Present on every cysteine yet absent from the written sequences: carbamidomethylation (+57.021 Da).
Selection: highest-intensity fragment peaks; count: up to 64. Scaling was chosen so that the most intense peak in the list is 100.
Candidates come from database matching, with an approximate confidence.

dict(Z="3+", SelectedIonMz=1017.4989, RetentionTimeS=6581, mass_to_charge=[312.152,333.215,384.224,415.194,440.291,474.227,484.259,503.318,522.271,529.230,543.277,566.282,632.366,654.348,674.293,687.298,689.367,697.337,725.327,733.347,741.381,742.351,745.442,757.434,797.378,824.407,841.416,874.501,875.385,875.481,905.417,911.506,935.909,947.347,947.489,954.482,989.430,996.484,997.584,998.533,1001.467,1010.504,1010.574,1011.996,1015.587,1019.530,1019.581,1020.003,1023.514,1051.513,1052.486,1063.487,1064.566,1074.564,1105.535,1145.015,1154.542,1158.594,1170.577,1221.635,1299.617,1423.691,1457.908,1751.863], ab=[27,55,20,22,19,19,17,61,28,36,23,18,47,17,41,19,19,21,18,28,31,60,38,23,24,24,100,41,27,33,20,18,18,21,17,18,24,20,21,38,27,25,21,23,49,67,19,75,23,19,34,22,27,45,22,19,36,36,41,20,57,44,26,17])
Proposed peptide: DWLNNVVSELESQIDSFEAELEGLSVK, 99%
Theoretical neutral mass: 3049.4768 Da | Precursor error: -0.6 ppm | Matched intensity: 33% | Bonds covered: 12 of 26 | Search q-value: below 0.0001 | Observed mass: 3049.475 Da | Order taken from the database: D1-L3, N4-V6, S8-L10, S12-I14, D15-S16, E18-E20, G23-L24, S25-K27
What each peak is: 333.215 = y3; 415.194 = b3; 503.318 = y5; 632.366 = y6; 725.327 = b6-NH3; 742.351 = b6; 745.442 = y7; 841.416 = b7; 1074.564 = y10; 1105.535 = y20²⁺; 1170.577 = b10; 1221.635 = y11; 1299.617 = b11; 1423.691 = y13; 1751.863 = y16

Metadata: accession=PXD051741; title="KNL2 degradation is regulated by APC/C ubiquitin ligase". The sample originates from Arabidopsis thaliana. Sample details: extract: IgG bead affinity purification, in-gel tryptic digest. The digest was prepared with trypsin. Instrument = maXis.